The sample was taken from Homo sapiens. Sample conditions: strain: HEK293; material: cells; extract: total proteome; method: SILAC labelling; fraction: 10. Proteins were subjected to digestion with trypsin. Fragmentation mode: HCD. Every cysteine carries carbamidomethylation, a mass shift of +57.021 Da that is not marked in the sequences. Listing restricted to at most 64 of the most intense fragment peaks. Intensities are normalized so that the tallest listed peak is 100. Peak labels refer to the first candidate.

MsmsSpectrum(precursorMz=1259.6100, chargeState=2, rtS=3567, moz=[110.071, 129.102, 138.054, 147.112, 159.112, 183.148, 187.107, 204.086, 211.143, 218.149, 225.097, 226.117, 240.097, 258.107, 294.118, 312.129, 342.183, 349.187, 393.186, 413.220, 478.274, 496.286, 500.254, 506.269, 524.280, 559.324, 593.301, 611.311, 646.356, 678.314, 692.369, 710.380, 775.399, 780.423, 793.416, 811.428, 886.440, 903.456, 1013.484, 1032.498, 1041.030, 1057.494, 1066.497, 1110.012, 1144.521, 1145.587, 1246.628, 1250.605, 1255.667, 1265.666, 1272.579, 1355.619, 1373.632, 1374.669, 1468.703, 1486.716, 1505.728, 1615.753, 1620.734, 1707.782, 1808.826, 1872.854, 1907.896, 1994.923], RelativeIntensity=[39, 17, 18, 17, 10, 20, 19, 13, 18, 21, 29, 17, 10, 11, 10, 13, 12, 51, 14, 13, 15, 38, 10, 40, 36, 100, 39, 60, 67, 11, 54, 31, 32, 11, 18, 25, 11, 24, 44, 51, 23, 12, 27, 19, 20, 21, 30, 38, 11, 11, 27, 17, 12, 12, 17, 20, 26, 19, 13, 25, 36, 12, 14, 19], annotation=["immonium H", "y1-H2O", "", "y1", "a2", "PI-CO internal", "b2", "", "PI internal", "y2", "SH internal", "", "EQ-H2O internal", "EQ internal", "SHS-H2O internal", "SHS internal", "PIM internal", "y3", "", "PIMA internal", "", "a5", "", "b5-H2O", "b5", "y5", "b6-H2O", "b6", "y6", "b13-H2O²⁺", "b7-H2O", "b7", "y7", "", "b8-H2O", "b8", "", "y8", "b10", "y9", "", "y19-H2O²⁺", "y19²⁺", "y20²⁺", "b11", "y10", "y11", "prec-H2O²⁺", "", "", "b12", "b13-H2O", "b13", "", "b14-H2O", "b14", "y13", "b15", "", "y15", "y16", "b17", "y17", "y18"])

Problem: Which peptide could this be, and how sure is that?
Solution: SVISHSVTSDMQTIEQESPIMAK
Conf.: 99%

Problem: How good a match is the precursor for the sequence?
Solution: The computed m/z is 1259.6118; the error is therefore -1.4 ppm.